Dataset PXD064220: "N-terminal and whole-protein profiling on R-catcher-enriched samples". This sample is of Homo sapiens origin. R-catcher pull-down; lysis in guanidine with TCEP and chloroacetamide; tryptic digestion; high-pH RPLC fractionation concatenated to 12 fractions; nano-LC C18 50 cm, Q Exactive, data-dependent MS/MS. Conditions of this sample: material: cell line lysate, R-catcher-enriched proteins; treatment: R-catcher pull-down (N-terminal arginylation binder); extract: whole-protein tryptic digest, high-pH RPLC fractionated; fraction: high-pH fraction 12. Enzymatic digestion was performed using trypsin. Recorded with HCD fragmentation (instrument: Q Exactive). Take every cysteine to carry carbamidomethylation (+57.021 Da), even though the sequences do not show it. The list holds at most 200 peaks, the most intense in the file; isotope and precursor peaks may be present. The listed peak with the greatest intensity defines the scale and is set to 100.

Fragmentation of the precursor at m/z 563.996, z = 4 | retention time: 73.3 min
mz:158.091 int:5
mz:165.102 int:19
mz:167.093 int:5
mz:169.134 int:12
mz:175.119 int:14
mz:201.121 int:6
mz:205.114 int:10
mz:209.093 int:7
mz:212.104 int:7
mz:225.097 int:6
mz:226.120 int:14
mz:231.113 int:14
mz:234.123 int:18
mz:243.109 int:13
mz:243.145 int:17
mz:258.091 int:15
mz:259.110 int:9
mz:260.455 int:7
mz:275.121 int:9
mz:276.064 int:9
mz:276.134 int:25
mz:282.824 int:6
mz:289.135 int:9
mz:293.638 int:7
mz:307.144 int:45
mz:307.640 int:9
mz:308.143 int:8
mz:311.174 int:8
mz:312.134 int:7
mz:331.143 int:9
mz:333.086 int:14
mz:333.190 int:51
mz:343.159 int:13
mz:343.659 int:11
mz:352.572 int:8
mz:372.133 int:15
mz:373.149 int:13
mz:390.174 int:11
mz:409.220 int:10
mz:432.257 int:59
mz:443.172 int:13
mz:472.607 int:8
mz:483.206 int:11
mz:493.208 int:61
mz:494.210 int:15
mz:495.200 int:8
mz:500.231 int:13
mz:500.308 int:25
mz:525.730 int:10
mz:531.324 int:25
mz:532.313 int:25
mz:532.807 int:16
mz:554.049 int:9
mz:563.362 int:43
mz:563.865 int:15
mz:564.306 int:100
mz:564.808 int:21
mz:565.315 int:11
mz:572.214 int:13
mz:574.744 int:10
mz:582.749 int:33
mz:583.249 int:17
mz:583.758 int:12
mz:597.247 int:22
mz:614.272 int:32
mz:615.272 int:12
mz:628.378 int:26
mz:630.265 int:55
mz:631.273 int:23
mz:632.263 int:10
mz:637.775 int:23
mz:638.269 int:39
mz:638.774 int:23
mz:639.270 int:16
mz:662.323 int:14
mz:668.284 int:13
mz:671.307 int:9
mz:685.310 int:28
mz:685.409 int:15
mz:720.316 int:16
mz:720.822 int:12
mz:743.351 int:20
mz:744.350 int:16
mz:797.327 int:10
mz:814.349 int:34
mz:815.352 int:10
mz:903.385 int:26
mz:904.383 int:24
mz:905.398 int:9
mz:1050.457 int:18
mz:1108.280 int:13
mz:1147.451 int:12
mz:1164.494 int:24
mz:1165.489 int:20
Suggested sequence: KNPCNAEFQNFCIHGECK
Confidence: 99%
Modifications: only the fixed ones
Molecular formula: C94H141N29O30S3
Cleavages seen: 12 of 17
Species: Homo sapiens
Observed mass: 2251.955 Da
Order taken from the database: K1-N2, P3-C4, F8-Q9, G15-E16, C17-K18
Interpreted peaks:
m/z 307.144: y2
m/z 493.208: y4
m/z 630.265: y5
m/z 743.351: y6
m/z 903.385: y7
m/z 1050.457: y8
m/z 525.730: y8^2
m/z 1164.494: y9
m/z 582.749: y9^2
m/z 720.316: y11^2
m/z 243.145: b2
m/z 500.231: b4
m/z 614.272: b5
m/z 307.640: b5^2
m/z 685.310: b6
m/z 343.159: b6^2
m/z 814.349: b7
m/z 289.135: y2-18
m/z 637.775: y10-18^2
m/z 638.269: y10-17^2
m/z 226.120: b2-17
m/z 483.206: b4-17
m/z 597.247: b5-17
m/z 668.284: b6-17
m/z 797.327: b7-17
m/z 212.104: internal-NP
m/z 243.109: internal-QN
m/z 258.091: internal-PC
m/z 276.134: internal-FQ
m/z 372.133: internal-NPC
m/z 443.172: internal-PCNA
m/z 572.214: internal-PCNAE
m/z 343.659: b6^2 13C
m/z 494.210: y4 13C
m/z 583.249: y9^2 13C
m/z 615.272: b5 13C
m/z 631.273: y5 13C
m/z 638.774: y10-17^2 13C
m/z 720.822: y11^2 13C
m/z 744.350: y6 13C
m/z 815.352: b7 13C
m/z 904.383: y7 13C
m/z 1165.489: y9 13C